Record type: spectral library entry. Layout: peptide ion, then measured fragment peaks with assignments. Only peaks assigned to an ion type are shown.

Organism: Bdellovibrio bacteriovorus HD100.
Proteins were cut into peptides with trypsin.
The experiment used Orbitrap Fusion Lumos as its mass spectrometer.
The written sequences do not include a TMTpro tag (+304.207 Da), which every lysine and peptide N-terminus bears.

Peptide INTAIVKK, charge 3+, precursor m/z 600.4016
305.214 70 cleaved tag
390.305 38 a1
418.299 100 b1
451.319 87 y1
491.849 26 y3++
532.339 34 b2
633.389 38 b3
674.942 33 b7++
691.456 61 y7++
704.427 56 b4
817.510 65 b5
916.580 32 b6
982.689 41 y3
1095.768 23 y4
P(correct): 0.99

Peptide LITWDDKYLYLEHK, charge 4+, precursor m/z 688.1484
136.075 44 immonium Y
294.693 34 y2++
305.214 23 cleaved tag
418.299 33 b1
451.319 100 y1
531.381 37 b2
588.376 68 y2
632.428 31 b3
717.421 26 y3
740.935 56 b7++
822.466 47 b8++
822.971 55 b8++ 13C
879.008 48 b9++
960.538 16 b10++
961.043 23 b10++ 13C
993.560 17 y5
P(correct): 0.99

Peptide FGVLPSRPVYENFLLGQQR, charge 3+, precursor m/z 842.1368
286.150 24 y2-NH3
305.214 35 cleaved tag
452.283 40 b1
488.255 25 y4
509.302 24 b2
531.324 57 b7++
601.337 25 y5
608.371 73 b3
721.455 100 b4
775.438 25 b11++
832.456 36 b12++
832.961 43 b12++ 13C
836.465 30 precursor-NH3+++
902.477 36 y15++
902.980 45 y15++ 13C
905.987 46 b13++
906.493 70 b13++ 13C
962.535 23 b14++
963.037 50 b14++ 13C
975.531 41 y8
1037.064 29 y18++
1267.635 24 y10
1268.641 27 y10 13C
1463.762 79 y12
1464.762 97 y12 13C
1786.934 33 y15-NH3
P(correct): 0.99

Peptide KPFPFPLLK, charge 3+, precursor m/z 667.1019
305.214 47 cleaved tag
369.262 47 b1++
451.320 80 y1
491.322 77 b3++
564.404 54 y2
613.382 54 b5++
677.487 20 y3
718.453 16 b7++
737.515 45 b1
774.541 100 y4
1018.661 37 y6
1262.784 32 y8
P(correct): 0.99

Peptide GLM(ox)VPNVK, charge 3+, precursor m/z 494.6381
212.102 22 internal-PN
305.214 8 cleaved tag
311.172 6 internal-VPN
362.234 15 b1
372.732 11 y4-NH3++
381.245 14 y4++
447.323 8 a2
451.319 67 y1
475.319 100 b2
550.387 29 y2
558.356 36 b3-CH4SO
622.354 89 b3
647.402 10 y3-NH3
657.424 11 b4-CH4SO
664.430 29 y3
693.427 17 a4
721.421 25 b4
744.459 6 y4-NH3
761.482 36 y4
P(correct): 0.99